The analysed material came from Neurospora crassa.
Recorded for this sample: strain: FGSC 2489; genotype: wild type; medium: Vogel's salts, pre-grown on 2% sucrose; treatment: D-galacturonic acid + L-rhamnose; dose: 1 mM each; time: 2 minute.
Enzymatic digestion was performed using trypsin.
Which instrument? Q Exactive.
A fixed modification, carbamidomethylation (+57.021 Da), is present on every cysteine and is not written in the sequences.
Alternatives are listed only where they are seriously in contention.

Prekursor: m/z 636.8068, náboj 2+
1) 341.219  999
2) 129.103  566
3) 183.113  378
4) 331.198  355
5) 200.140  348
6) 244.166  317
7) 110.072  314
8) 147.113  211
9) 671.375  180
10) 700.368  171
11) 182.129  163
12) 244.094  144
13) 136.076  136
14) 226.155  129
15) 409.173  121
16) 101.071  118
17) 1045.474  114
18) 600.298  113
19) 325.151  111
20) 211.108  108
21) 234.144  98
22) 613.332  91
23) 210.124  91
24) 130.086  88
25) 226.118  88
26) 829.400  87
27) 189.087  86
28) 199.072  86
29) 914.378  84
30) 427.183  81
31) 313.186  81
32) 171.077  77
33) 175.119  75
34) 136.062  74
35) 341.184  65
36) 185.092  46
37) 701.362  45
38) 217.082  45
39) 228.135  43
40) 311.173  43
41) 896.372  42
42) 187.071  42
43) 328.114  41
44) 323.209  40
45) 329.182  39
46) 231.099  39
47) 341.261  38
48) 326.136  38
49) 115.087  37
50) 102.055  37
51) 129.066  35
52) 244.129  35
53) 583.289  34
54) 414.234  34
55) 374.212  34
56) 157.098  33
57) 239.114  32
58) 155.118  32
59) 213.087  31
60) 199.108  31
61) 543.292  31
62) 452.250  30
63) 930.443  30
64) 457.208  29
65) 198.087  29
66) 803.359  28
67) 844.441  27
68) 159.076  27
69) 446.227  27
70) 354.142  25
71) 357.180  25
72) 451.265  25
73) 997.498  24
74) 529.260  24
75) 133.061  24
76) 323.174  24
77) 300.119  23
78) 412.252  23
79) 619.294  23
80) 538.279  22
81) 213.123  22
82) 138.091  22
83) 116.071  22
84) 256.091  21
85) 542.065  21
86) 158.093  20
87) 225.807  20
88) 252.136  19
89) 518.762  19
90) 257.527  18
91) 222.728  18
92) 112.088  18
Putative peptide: QVDTESGSQPPK (prob. 0.99)
Elemental formula: C52H85N15O22
Calculated mass: 1271.5994 Da
Precursor error: -0.2 ppm
Bond coverage: 7 of 11
Organism: Neurospora crassa
Precursor neutral mass: 1271.599 Da
Stretches of unproven order: Q1-V2, D3-T4, G7-Q9
Explained peaks:
101.07  a1
102.06  Imm-E
129.10  y1-H2O
130.09  y1-NH3
147.11  y1
200.14  a2
210.12  b2-H2O
211.11  b2-NH3
226.16  y2-H2O
228.14  b2
244.17  y2
323.17  int. QPP
323.21  y3-H2O
325.15  b3-H2O
326.14  b3-NH3
341.22  y3
427.18  b4-NH3
451.27  y4-H2O
452.25  y4-NH3
613.33  y6
700.37  y7
829.40  y8
914.38  b9-H2O
1045.47  y10